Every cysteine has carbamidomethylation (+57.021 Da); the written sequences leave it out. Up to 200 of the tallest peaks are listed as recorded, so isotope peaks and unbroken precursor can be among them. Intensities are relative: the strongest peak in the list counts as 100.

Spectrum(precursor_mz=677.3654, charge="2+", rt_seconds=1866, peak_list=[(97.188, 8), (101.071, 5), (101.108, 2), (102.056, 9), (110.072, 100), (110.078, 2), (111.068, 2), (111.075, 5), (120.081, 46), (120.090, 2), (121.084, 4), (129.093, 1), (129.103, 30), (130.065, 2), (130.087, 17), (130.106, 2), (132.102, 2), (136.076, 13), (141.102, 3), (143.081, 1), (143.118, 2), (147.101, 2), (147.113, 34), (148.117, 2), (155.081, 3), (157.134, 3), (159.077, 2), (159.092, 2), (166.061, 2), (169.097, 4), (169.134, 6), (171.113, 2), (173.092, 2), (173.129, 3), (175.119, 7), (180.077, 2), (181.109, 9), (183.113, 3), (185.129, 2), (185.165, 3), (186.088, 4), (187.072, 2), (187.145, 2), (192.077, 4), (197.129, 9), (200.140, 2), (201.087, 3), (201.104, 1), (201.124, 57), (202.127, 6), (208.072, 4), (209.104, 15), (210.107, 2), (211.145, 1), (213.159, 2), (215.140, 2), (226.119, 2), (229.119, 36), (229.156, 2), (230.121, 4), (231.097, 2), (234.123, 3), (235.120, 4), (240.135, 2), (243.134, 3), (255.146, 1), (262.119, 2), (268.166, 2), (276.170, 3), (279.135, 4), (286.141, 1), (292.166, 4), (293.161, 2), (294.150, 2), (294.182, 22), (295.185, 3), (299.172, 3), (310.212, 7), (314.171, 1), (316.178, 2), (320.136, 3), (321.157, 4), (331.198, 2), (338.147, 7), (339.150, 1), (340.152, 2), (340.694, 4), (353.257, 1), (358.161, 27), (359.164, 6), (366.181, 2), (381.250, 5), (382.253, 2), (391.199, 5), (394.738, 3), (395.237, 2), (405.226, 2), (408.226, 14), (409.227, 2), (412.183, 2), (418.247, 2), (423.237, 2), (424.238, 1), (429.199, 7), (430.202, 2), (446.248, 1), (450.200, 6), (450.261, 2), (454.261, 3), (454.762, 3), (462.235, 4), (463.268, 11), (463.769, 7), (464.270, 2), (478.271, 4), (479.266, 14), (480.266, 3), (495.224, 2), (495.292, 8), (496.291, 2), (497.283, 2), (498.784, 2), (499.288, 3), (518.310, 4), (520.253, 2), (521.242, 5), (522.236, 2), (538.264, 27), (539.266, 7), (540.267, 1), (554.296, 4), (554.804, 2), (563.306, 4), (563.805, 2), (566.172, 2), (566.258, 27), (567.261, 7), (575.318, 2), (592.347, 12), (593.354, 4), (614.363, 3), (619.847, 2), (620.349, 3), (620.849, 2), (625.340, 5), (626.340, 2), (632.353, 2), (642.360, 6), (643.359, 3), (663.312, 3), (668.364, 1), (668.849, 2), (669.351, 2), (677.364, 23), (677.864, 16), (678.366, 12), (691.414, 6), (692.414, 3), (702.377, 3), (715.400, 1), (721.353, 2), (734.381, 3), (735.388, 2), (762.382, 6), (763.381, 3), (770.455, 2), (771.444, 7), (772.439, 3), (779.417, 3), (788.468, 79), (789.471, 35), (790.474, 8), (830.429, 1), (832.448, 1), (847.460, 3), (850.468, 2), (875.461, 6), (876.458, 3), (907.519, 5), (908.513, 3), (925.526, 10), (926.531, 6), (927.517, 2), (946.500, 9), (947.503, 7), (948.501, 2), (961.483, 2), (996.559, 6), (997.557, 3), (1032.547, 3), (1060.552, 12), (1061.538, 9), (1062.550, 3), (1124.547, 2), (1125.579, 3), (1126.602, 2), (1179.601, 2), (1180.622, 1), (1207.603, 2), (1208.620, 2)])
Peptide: DLEAHPVLANFK (99%)
Molecular formula: C62H96N16O18
Calculated monoisotopic mass: 1352.7089 Da
Error: +5.5 ppm
Cleavages seen: 11 of 11
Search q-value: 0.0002
Source protein: Apolipophorins (Q9U943)
Residues: 106-117
Neutral mass: 1352.716 Da
Stretches of unproven order: none
Peak labels: imm. H at 110.072, y7 at 788.468, a2 at 201.124, imm. F at 120.081, b2 at 229.119, y7 13C at 789.471, y1 at 147.113, y1-H2O at 129.103, b3 at 358.161, b5 at 566.258, a5 at 538.264, p²⁺ at 677.364, y2 at 294.182, y1-NH3 at 130.087, p²⁺ 13C at 677.864, internal AH at 209.104, y3 at 408.226, y4 at 479.266, p²⁺ 13C2 at 678.366, y5 at 592.347, b10 at 1060.552, y8²⁺ at 463.268, y8 at 925.526, internal PV at 197.129, internal AH-CO at 181.109, b9 at 946.500, imm. E at 102.056, internal PVLAN at 495.292, y7 13C2 at 790.474, b5 13C at 567.261, a5 13C at 539.266, y8²⁺ 13C at 463.769, y7-NH3 at 771.444, b4 at 429.199, b9 13C at 947.503, internal EAH at 338.147, internal PVL at 310.212, a2 13C at 202.127, y8 13C at 926.531, b7 at 762.382, internal PV-CO at 169.134, b3 13C at 359.164, y6 at 691.414, b8 at 875.461, y9 at 996.559, internal PVLANF at 642.360, internal PVLA at 381.250, imm. H 13C at 111.075, y3-NH3 at 391.199, b2 13C at 230.121, y10²⁺ at 563.306, y5 13C at 593.354, internal AN at 186.088, imm. F 13C at 121.084, y10-H2O²⁺ at 554.296, internal HP at 235.120, y4-NH3 at 462.235, internal NF-CO at 234.123, y2-H2O at 276.170, b8 13C at 876.458, internal EA at 201.087, a7 at 734.381, b7 13C at 763.381, y4 13C at 480.266, y9 13C at 997.557, a10 at 1032.547, y11²⁺ 13C at 620.349, internal LAN at 299.172, y7²⁺ at 394.738, internal LA-CO at 157.134, internal LE at 243.134, y2 13C at 295.185, internal EAH-H2O at 320.136, internal VL-CO at 185.165, b6 at 663.312, internal PVLANF 13C at 643.359, y6 13C at 692.414, internal LE-CO at 215.140, y3 13C at 409.227, b11 at 1207.603, y8²⁺ 13C2 at 464.270, internal PVLA 13C at 382.253, imm. K at 101.108, y7²⁺ 13C at 395.237, y11²⁺ at 619.847, internal LA at 185.129, internal VL at 213.159, internal NF at 262.119, y9²⁺ at 498.784, b4 13C at 430.202, internal PVLAN 13C at 496.291, b9 13C2 at 948.501, p-NH3²⁺ at 668.849, y5-NH3 at 575.318, p-NH3²⁺ 13C at 669.351, a7 13C at 735.388, y1 13C at 148.117, y11²⁺ 13C2 at 620.849, y10²⁺ 13C at 563.805, internal AH 13C at 210.107, internal AHPV at 405.226, y1-H2O 13C at 130.106, internal EA-CO at 173.092, b3-H2O at 340.152, p-H2O²⁺ at 668.364, a5 13C2 at 540.267, internal LEA at 314.171, internal EAH 13C at 339.150

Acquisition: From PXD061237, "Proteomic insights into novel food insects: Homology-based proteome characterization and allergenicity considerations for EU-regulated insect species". Sample details: material: dried whole insect powder. Peptides were generated by digestion with trypsin. Instrument = Q Exactive HF.